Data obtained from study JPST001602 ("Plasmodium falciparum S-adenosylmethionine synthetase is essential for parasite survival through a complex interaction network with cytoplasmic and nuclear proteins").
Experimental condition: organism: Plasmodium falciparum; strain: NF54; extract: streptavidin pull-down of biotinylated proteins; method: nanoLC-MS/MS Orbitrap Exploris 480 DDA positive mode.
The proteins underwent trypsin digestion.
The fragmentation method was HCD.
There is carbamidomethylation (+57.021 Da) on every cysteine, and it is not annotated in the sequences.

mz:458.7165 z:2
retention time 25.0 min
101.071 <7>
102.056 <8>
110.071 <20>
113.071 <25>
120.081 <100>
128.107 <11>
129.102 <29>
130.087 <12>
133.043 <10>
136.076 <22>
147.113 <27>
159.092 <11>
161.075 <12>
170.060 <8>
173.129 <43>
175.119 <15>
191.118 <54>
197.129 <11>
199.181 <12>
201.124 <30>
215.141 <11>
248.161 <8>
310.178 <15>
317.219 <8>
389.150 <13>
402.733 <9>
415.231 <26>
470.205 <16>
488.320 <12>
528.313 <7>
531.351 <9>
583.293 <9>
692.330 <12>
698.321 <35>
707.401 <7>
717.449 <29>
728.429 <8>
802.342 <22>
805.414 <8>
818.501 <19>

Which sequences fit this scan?
AFDICYK - very high, 99%

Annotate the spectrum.
mz,ion
147.113,y1
310.178,y2
470.205,y3
583.293,y4
698.321,y5
129.102,y1-H2O
130.087,y1-NH3
191.118,a2
389.150,internal DIC
120.081,imm. F
133.043,imm. C(cam)
136.076,imm. Y
Probable second peptide in the scan: VTSVTIGIK, charge 2, m/z 459.29; its peaks: b2 201.124, y3 317.219, y5 531.351, y7 717.449, y8 818.501